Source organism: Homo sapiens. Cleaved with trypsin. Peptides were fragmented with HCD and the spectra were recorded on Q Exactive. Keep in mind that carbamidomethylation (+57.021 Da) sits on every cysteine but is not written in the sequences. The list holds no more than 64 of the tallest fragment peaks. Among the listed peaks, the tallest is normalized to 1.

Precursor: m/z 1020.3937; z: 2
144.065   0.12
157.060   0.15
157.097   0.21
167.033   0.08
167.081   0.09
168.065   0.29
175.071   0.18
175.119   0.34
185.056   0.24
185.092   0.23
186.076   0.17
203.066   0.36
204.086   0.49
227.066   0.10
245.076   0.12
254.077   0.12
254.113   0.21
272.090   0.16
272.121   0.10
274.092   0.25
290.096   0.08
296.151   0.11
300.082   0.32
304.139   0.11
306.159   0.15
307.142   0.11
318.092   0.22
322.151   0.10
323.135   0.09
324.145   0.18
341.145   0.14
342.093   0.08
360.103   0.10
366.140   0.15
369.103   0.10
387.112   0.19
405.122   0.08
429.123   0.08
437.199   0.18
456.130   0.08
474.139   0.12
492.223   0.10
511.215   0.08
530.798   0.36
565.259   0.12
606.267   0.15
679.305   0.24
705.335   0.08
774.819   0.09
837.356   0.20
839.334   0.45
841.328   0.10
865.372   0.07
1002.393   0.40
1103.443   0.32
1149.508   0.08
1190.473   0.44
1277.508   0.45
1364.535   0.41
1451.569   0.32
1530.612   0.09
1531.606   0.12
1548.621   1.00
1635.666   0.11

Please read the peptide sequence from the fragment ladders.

The neutral mass is 2038.773 Da for the 2+ precursor at m/z 1020.3937.

y ladder as read from the C-terminus, with water plus a proton (19.018) as the base:
y1 175.119: +156.101 = R
y2 306.159: +131.040 = M
y3 437.199: +131.040 = M
y4 565.259: +128.060 = Q
y5 679.305: +114.046 = N
y6 839.334: +160.029 = C(+57.02)
y7 1002.393: +163.059 = Y
y8 1103.443: +101.050 = T
y9 1190.473: +87.030 = S
y10 1277.508: +87.035 = S
y11 1364.535: +87.027 = S
y12 1451.569: +87.034 = S
y13 1548.621: +97.052 = P
y14 1635.666: +87.045 = S
End of the y ladder to MH+: 404.11 = a gap, not read here

b ions, from the N-terminus, starting at a proton (1.007):
b2 203.066: +202.059 = a gap that may be A + M, or D + S (this step gives no order)
b3 318.092: +115.026 = D
b4 405.122: +87.030 = S

Partial sequence: (202.059 Da)DSSPSSSSTYCNQMMR.

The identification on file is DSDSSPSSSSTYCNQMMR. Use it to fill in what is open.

202.059 = DS (calculated 202.059)
Peptide mass: 2038.767 Da (calculated).

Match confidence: 99%
Annotation:
157.097 → int. SP-CO
167.081 → int. SP-H2O
175.071 → a2
175.119 → y1
185.056 → b2-H2O
185.092 → int. SP
203.066 → b2
254.113 → int. SSP-H2O
272.121 → int. SSP
290.096 → a3
300.082 → b3-H2O
306.159 → y2
318.092 → b3
387.112 → b4-H2O
405.122 → b4
437.199 → y3
565.259 → y4
679.305 → y5
774.819 → y13²⁺
839.334 → y6
1002.393 → y7
1103.443 → y8
1190.473 → y9
1277.508 → y10
1364.535 → y11
1451.569 → y12
1530.612 → y13-H2O
1531.606 → y13-NH3
1548.621 → y13
1635.666 → y14